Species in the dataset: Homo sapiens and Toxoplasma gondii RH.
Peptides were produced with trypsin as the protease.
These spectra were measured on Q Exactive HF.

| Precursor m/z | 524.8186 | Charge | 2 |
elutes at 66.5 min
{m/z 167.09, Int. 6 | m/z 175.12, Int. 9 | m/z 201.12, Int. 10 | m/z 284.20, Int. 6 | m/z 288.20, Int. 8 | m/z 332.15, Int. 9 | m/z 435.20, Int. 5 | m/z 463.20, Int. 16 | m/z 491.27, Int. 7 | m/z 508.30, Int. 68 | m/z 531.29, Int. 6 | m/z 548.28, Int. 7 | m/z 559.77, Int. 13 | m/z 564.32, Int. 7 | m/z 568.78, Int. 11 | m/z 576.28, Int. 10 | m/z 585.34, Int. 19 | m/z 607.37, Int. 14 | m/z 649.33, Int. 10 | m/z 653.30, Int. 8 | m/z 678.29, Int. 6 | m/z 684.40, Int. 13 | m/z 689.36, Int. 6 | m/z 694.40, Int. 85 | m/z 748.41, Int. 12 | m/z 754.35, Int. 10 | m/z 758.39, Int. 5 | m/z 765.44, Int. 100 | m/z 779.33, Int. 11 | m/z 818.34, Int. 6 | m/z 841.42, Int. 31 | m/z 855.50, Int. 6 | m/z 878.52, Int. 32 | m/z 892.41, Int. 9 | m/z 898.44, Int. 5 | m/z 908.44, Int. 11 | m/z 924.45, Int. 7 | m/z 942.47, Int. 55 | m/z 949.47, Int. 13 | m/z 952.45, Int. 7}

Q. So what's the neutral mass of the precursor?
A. A neutral mass of 1047.623 Da follows from (m/z − 1.00728) × 2.

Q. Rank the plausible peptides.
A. GLLASVPVHR (confident, 99%)

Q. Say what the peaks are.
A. {"175.12": "y1+", "508.30": "y4+", "607.37": "y5+", "694.40": "y6+", "765.44": "y7+", "878.52": "y8+", "284.20": "b3+", "491.27": "y4-NH3+", "748.41": "y7-NH3+"}

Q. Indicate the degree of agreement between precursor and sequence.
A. Calculated m/z: 524.8167; error: +3.6 ppm.

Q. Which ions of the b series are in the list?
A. b3.

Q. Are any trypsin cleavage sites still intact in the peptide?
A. No site was missed.